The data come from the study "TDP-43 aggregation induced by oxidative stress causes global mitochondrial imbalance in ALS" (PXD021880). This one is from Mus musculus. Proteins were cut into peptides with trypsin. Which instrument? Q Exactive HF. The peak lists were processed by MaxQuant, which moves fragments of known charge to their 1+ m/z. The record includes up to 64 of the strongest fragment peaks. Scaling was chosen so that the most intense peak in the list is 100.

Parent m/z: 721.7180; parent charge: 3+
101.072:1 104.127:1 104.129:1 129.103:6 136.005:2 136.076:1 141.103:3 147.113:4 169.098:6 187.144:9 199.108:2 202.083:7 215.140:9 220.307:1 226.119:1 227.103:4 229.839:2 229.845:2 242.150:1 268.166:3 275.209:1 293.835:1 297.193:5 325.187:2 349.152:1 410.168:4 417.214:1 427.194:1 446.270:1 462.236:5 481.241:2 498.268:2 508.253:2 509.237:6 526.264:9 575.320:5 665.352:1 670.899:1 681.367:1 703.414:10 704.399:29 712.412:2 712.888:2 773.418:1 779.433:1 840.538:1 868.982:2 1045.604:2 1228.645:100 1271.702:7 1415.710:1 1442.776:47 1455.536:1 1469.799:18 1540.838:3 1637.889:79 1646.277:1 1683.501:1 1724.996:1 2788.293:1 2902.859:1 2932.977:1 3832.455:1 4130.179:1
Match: NSGPAVPAPTPEGVQAVNTTKK
P(correct): 0.90
Theoretical neutral mass: 2162.1331 Da
Precursor error: -0.5 ppm
Explained intensity: 37%
Cleavages seen: 9 of 21
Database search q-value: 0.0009
Order not fixed by the main ion series: N1-S2, G3-A5, P9-T10, P11-E12, G13-T20
Peaks accounted for:
101.072 1 Imm-Q
104.127 1 unassigned
104.129 1 unassigned
129.103 6 y1-H2O
136.005 2 unassigned
136.076 1 unassigned
141.103 3 unassigned
147.113 4 y1
169.098 6 unassigned
187.144 9 unassigned
199.108 2 unassigned
202.083 7 b2
215.140 9 unassigned
220.307 1 unassigned
226.119 1 internal-GPA
227.103 4 unassigned
229.839 2 unassigned
229.845 2 unassigned
242.150 1 unassigned
268.166 3 internal-PAV
275.209 1 y2
293.835 1 unassigned
297.193 5 unassigned
325.187 2 internal-GPAV
349.152 1 unassigned
410.168 4 b5-NH3
417.214 1 unassigned
427.194 1 b5
446.270 1 unassigned
462.236 5 unassigned
481.241 2 unassigned
498.268 2 a6
508.253 2 b6-H2O
509.237 6 b6-NH3
526.264 9 b6
575.320 5 unassigned
665.352 1 unassigned
670.899 1 unassigned
681.367 1 unassigned
703.414 10 unassigned
704.399 29 unassigned
712.412 2 unassigned
712.888 2 unassigned
773.418 1 unassigned
779.433 1 unassigned
840.538 1 unassigned
868.982 2 y17^2+
1045.604 2 y10
1228.645 100 unassigned
1271.702 7 y12
1415.710 1 unassigned
1442.776 47 unassigned
1455.536 1 unassigned
1469.799 18 y14
1540.838 3 y15
1637.889 79 y16
1646.277 1 unassigned
1683.501 1 unassigned
1724.996 1 unassigned
2788.293 1 unassigned
2902.859 1 unassigned
2932.977 1 unassigned
3832.455 1 unassigned
4130.179 1 unassigned